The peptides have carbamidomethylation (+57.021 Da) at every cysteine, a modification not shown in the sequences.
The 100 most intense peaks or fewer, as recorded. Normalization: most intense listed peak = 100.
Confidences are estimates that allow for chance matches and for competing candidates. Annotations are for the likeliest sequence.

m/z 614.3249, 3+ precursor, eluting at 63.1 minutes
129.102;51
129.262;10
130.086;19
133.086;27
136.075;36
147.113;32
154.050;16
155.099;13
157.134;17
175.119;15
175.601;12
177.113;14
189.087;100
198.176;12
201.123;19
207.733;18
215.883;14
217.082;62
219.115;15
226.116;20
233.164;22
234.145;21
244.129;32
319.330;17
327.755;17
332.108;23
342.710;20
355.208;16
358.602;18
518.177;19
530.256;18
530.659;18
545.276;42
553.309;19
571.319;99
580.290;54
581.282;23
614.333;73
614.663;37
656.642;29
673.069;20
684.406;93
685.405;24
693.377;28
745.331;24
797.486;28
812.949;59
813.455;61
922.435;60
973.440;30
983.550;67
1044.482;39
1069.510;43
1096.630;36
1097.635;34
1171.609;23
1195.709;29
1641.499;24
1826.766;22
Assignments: 129.102: y_1-H2O, 130.086: y_1-NH3, 147.113: y_1, 189.087: a_2, 201.123: internal SL, 217.082: b_2, 234.145: y_2, 244.129: internal DK, 332.108: b_3, 518.177: b_5, 553.309: y_5-H2O, 571.319: y_5, 684.406: y_6, 685.405: y_6 13C, 745.331: b_7, 797.486: y_7, 812.949: y_15++, 813.455: y_15++ 13C, 973.440: b_9, 983.550: y_9, 1044.482: b_10, 1096.630: y_10, 1097.635: y_10 13C, 1195.709: y_11
Possible sequences: {"SEDADKVIDALLHSLSK": "90%"}
Modified residues: none
Chemical formula: C79H133N21O29
Theoretical neutral mass: 1839.9578 Da
Explained intensity: 54%
Order taken from the database: S1-E2, A4-D5, H13-L15

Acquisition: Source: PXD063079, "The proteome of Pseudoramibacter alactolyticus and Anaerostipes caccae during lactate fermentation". The study covers Anaerostipes caccae and Pseudoramibacter alactolyticus. Enzymatic digestion was performed using trypsin. Acquisition: HCD on Q Exactive.